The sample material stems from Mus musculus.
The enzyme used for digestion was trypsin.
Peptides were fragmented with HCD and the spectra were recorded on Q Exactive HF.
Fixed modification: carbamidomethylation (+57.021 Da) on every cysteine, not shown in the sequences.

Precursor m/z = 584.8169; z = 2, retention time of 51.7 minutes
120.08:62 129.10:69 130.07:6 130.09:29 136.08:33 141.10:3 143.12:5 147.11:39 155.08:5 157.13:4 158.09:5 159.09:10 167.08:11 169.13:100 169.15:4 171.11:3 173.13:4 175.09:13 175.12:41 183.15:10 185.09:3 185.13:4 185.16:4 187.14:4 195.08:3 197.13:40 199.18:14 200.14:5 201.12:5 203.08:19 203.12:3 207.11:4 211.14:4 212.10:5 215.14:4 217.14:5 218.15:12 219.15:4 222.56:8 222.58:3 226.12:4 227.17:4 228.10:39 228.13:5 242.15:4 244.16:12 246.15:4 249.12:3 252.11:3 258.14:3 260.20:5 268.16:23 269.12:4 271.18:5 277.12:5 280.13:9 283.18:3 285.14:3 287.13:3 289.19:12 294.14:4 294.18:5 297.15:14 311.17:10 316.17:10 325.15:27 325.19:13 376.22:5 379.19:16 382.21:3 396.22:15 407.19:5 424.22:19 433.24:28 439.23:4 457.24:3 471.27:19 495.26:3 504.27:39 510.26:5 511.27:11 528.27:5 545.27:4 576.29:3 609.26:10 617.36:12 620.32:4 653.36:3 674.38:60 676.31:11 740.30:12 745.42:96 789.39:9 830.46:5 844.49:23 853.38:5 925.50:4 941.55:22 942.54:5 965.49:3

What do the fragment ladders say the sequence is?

The 2+ precursor ion, m/z 584.8169, has neutral mass 1167.619 Da.

y ions in order from the C-terminus, measured from water plus a proton (19.018):
y1 147.11: +128.09 = K
y2 218.15: +71.04 = A
y3 289.19: +71.04 = A
y4 376.22: +87.03 = S
y5 433.24: +57.02 = G
y6 504.27: +71.03 = A
y7 617.36: +113.09 = L/I
y8 674.38: +57.02 = G
y9 745.42: +71.04 = A
y10 844.49: +99.07 = V
Remaining mass between the last y ion and MH+: 324.14 = residues not identified by this step

b series from the N-terminal end, starting value H+ (1.007):
b 228.10: +227.09 = residues not identified by this step
b 325.15: +97.05 = P
b 424.22: +99.07 = V
b 495.26: +71.04 = A

Combined: <227.09>PVAGLAGSAAK. These steps give only the mass of each gap. Each L may be isoleucine.

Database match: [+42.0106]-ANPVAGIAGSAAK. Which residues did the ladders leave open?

227.09: [+42.0106]-AN, 227.091 by calculation
Whole peptide: calculated 1167.625 Da, measured 1167.619.

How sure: 99%
Ion assignments:
y1: 147.11
y2: 218.15
y3: 289.19
y4: 376.22
y5: 433.24
y6: 504.27
y7: 617.36
y8: 674.38
y9: 745.42
y10: 844.49
y11++: 471.27
b2: 228.10
b3: 325.15
b4: 424.22
b5: 495.26
y1-H2O: 129.10
y1-NH3: 130.09
y2-H2O: 200.14
y2-NH3: 201.12
y3-H2O: 271.18
b4-NH3: 407.19
a3: 297.15
a4: 396.22
VAG internal: 228.13
AGI internal: 242.15
PVA internal: 268.16
AGSA internal: 287.13
NPV internal: 311.17
PVAG internal: 325.19
NPVA internal: 382.21